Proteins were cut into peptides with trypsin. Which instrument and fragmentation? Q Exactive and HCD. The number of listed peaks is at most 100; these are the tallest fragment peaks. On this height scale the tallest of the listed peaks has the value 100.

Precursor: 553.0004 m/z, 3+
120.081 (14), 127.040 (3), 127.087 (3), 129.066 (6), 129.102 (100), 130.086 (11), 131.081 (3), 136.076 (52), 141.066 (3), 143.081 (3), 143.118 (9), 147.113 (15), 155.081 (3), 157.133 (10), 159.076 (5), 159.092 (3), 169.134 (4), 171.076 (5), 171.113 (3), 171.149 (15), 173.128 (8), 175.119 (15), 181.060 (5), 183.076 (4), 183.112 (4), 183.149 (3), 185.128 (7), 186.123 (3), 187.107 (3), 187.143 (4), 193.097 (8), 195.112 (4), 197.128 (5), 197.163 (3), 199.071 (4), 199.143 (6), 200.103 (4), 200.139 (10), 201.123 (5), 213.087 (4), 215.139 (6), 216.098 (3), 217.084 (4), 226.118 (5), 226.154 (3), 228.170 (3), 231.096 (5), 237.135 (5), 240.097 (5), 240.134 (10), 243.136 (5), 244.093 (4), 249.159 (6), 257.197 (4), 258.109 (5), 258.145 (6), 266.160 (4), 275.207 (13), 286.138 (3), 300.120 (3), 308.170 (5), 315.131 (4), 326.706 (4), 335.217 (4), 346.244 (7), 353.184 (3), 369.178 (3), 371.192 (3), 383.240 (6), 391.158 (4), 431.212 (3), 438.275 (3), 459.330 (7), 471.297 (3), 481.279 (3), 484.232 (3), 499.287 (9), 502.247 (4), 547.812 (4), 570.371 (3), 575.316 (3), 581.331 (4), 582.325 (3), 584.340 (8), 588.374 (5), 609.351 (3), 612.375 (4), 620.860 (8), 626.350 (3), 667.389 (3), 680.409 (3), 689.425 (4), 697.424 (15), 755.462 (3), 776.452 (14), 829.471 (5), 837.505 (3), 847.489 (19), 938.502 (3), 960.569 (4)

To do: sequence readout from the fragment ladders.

With m/z 553.0004 and charge 3+, the precursor has a neutral mass of 1655.979 Da.

y series from the C-terminal end, starting value H2O + H+ (19.018):
y1 147.113: +128.095 = K
y2 275.207: +128.094 = K
y3 346.244: +71.037 = A
y4 459.330: +113.086 = L/I
y5 588.374: +129.044 = E
y6 689.425: +101.051 = T
y7 776.452: +87.027 = S
y8 847.489: +71.037 = A
y9 960.569: +113.080 = L/I
Remainder from the last y ion to MH+: 696.42 = residues not identified by this step

b series read N-terminus first; origin at a proton (1.007):
b2 199.143: +198.136 = perhaps V + V
b(n) 584.340: +385.197 = residues not identified by this step
b(n) 697.424: +113.084 = L/I

These steps get as far as [198.136 Da][385.197 Da]LLASTELAKK, leaving the gaps open. Leu and Ile weigh the same, so both are written L.

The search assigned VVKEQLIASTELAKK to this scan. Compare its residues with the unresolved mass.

Gap 198.136 -> VV (198.137)
Gap 385.197 -> KEQ (385.196)
The peptide's calculated mass is 1655.982 Da.

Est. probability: 99%
Matched peaks:
y1-H2O 129.102
y1-NH3 130.086
y1 147.113
a2 171.149
b2 199.143
y2-H2O 257.197
y2 275.207
y3 346.244
internal EQL-H2O 353.184
internal EQL 371.192
internal STEL 431.212
b4-H2O 438.275
y4 459.330
internal KEQL 499.287
b5 584.340
y5 588.374
y6 689.425
b6 697.424
y7 776.452
y8-H2O 829.471
y8 847.489
y9 960.569